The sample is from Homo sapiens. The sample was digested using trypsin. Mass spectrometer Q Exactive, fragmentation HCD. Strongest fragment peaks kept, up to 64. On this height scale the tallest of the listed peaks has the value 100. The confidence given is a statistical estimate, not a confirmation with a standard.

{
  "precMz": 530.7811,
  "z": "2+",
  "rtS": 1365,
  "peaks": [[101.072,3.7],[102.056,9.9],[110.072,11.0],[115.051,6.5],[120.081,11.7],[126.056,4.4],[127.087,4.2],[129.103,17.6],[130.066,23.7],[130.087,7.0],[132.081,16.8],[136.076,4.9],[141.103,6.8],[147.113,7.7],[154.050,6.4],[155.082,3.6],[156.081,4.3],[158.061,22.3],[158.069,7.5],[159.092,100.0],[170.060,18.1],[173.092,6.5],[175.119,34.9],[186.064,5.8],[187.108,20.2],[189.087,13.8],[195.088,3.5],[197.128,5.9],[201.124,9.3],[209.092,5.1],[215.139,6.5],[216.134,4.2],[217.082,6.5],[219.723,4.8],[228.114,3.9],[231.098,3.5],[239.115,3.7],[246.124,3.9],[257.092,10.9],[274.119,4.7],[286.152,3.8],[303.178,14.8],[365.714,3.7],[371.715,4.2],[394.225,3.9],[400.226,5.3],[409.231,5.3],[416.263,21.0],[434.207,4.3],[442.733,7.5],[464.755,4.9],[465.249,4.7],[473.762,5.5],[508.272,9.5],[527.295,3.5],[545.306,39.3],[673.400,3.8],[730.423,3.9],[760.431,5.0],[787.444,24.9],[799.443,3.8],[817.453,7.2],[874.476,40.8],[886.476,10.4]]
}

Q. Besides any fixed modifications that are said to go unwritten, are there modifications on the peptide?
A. Yes, it carries a diglycine remnant of ubiquitin on K3.

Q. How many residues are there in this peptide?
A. Length: 7 residues.

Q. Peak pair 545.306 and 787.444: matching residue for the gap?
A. The residue mass of lysine (K) with a diglycine remnant of ubiquitin is 242.138, which matches the gap of 242.138.

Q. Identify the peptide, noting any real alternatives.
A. WSK(+114.04)ELQR, 99%

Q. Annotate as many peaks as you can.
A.
- 175.119: y1
- 303.178: y2
- 416.263: y3
- 545.306: y4
- 787.444: y5
- 394.225: y5²⁺
- 874.476: y6
- 274.119: b2
- 286.152: y2-NH3
- 527.295: y4-H2O
- 246.124: a2
- 101.072: Q immonium
- 102.056: E immonium
- 159.092: W immonium